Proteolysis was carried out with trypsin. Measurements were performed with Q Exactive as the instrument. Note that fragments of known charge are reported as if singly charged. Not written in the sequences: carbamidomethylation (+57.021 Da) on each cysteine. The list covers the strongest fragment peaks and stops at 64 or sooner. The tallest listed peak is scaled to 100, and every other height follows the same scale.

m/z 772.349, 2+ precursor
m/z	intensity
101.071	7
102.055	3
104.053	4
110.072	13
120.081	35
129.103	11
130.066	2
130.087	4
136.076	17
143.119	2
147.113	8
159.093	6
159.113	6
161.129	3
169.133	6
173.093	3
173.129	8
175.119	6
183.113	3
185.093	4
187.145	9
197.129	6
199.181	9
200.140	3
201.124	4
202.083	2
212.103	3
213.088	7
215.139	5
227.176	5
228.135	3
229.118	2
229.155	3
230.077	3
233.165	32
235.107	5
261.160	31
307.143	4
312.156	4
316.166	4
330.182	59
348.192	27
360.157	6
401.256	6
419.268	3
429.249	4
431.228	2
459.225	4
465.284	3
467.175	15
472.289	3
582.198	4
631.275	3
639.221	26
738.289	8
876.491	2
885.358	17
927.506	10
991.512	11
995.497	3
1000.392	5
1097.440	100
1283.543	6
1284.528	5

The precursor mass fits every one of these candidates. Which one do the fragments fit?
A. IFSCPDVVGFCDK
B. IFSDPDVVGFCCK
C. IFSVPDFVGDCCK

Selected: C, IFSVPDFVGDCCK. Matched ions (b and y): 4 for A, 6 for B and 12 for C.

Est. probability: 0.99
Assignments: 1097.44 = y9, 330.18 = b3-H2O, 120.08 = imm F, 233.17 = a2, 261.16 = b2, 348.19 = b3, 639.22 = y5, 885.36 = y7, 467.18 = y3, 129.10 = y1-H2O, 738.29 = y6, 147.11 = y1, 213.09 = int PD, 1283.54 = y11, 360.16 = int PDF, 197.13 = int VP, 169.13 = int VP-CO, 1000.39 = y8, 235.11 = int FS, 307.14 = y2, 130.09 = y1-NH3, 429.25 = b4-H2O, 185.09 = int PD-CO, 582.20 = y4, 459.23 = int VPDF, 312.16 = int VPD, 631.28 = int PDFVGD, 431.23 = int FSVP